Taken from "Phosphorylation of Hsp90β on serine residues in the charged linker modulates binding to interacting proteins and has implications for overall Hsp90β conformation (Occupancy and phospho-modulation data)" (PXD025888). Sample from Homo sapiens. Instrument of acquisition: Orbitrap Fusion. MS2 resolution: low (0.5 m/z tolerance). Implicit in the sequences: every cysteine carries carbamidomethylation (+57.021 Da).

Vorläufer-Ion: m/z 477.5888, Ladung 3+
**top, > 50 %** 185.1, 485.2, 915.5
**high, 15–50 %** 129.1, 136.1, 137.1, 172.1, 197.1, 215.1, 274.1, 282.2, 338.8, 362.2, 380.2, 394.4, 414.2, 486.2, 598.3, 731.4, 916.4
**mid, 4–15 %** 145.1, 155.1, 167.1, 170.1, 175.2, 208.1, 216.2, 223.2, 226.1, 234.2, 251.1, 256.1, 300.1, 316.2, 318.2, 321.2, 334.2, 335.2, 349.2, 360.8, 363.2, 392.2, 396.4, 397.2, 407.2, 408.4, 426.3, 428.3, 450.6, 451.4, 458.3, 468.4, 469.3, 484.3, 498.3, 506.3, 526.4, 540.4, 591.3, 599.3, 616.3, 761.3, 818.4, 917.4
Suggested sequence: EIHK(+8.01)PGYLANDR(+10.01) [near certain]
Mods: a heavy SILAC label on K4 and a heavy SILAC label on R12
Matched intensity: 51%
Stretches of unproven order: E1-H3
Assignments:
y1 +R(+10.01) 185.1
y2 +D 300.1
y3 +N 414.2
y4 +A 485.2
y5 +L 598.3
y6 +Y 761.3
y7 +G 818.4
y8 +P 915.5
y8++ 458.3
y9++ +K(+8.01) 526.4
b3 +EIH 380.2
y1-H2O 167.1
b3-H2O 362.2
b4-H2O 498.3
b7-H2O++ 408.4
a2 215.1
immonium Y 136.1
b3-H2O 13C 363.2
y4 13C 486.2
y5 13C 599.3
y8 13C 916.4